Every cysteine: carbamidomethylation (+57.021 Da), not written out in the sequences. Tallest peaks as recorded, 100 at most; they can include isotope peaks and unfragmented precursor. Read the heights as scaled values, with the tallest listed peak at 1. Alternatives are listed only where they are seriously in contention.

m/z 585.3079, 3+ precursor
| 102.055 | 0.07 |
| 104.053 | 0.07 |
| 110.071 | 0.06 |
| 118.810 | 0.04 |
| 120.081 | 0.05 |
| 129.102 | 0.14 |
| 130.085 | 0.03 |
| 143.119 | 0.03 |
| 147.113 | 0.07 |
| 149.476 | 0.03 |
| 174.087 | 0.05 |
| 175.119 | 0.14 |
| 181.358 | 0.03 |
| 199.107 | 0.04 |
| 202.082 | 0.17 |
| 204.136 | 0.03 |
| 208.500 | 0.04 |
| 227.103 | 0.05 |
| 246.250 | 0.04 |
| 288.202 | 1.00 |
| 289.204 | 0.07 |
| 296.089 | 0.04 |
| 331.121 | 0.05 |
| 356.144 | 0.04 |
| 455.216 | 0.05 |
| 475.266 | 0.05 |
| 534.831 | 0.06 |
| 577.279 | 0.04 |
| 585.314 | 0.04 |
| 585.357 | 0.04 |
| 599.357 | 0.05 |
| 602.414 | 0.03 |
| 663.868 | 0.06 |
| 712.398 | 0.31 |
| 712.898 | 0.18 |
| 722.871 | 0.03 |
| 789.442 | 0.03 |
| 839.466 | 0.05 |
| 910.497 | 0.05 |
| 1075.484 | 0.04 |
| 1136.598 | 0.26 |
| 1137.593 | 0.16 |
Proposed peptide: NSEPEEVIPSRLDIR (high)
Formula: C74H124N22O27
Precursor error: +0.7 ppm
Share of listed intensity explained: 63%
Cleavages seen: 7 of 14
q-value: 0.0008
Protein: Tyrosine--tRNA ligase, cytoplasmic (YARS1, P54577)
Protein positions: 357-371
Precursor neutral mass: 1752.902 Da
Residues the ladder does not order: N1-S2, V7-D13
Peak identities: y1 175.119 | y2 288.202 | y9²⁺ 534.831 | y10²⁺ 599.357 | y11²⁺ 663.868 | y12²⁺ 712.398 | y12³⁺ 475.266 | b2 202.082 | b3 331.121 | y7-NH3 839.466 | a2 174.087 | int. EP-CO 199.107 | int. EP 227.103 | int. EPE 356.144 | int. PEEV 455.216 | imm. E 102.055 | y2 13C 289.204 | y12²⁺ 13C 712.898

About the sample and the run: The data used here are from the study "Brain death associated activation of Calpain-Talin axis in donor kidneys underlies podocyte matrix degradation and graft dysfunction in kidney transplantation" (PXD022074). Sample from Homo sapiens. Conditions of this sample: run type: fraction series; material: kidney cortex biopsy, pooled; fraction: gel slice 12. Enzymatic digestion was performed using trypsin. Instrument | Q Exactive HF.